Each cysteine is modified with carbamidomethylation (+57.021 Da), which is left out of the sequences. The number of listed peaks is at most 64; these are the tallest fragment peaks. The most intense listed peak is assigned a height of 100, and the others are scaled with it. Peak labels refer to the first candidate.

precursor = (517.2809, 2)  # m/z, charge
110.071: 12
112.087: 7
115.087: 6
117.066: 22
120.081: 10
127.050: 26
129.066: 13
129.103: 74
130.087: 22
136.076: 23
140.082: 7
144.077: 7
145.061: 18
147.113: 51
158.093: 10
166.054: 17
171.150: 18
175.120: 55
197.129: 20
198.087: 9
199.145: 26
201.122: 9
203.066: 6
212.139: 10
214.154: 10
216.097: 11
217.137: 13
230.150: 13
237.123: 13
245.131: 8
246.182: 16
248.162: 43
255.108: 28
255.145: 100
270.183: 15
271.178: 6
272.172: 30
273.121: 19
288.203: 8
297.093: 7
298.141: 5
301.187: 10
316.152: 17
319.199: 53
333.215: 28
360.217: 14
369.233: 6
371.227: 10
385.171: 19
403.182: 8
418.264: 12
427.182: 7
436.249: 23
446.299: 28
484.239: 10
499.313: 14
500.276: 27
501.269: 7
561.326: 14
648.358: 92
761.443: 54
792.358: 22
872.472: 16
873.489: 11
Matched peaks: a(2) = 117.07; b(2)-H2O = 127.05; y(1)-H2O = 129.10; y(1)-NH3 = 130.09; b(2) = 145.06; y(1) = 147.11; y(2) = 246.18; b(3)-H2O = 255.11; b(3) = 273.12; int(ISD-H2O) = 298.14; int(ISD) = 316.15; y(3) = 333.22; int(SDLS) = 403.18; y(8)-H2O 2+ = 436.25; y(4) = 446.30; y(5) = 561.33; y(6) = 648.36; y(7) = 761.44; y(8)-NH3 = 872.47
Assignment: GSQISDLSVK (0.99)
Modifications: none
Calculated mass: 1032.5451 Da
Intensity explained: 42%
Cleavages seen: 8 of 9
Order not shown by the fragments: G1-S2

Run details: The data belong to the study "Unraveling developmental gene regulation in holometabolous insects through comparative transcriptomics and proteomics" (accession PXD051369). Source organism: Bombyx mori. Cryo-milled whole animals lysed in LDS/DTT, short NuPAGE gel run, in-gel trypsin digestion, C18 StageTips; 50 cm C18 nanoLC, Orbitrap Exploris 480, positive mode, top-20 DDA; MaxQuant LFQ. Proteolytic enzyme: trypsin. Spectra were acquired by HCD fragmentation; the instrument was Orbitrap Exploris 480.